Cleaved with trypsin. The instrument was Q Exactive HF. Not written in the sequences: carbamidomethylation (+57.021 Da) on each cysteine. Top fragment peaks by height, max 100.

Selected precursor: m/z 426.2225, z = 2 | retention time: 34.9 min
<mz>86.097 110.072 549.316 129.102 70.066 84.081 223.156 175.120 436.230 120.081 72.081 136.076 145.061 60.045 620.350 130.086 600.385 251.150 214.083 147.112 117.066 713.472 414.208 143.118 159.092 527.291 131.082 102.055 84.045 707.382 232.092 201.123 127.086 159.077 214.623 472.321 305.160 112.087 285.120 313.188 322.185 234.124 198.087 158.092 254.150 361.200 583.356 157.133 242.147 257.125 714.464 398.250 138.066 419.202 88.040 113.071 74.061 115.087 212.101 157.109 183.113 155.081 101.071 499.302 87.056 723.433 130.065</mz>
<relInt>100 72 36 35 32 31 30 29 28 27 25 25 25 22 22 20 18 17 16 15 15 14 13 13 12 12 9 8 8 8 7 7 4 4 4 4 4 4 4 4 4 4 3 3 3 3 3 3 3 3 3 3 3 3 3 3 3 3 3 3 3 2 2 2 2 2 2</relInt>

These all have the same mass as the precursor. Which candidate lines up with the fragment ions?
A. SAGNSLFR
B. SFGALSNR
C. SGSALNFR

Answer C: SGSALNFR. Match counts for b and y ions: 3 for A, 1 for B and 8 for C.

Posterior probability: 0.99
Annotation: y1 at 175.120, y2 at 322.185, y3 at 436.230, y4 at 549.316, y5 at 620.350, y6 at 707.382, b2 at 145.061, b3 at 232.092, y1-H2O at 157.109, y1-NH3 at 158.092, y2-NH3 at 305.160, y3-NH3 at 419.202, b3-H2O at 214.083, b4-H2O at 285.120, a1 at 60.045, a2 at 117.066, internal SA-CO at 131.082, internal SA at 159.077, immonium L/I at 86.097, immonium N at 87.056, immonium R-NH3 at 112.087, immonium F at 120.081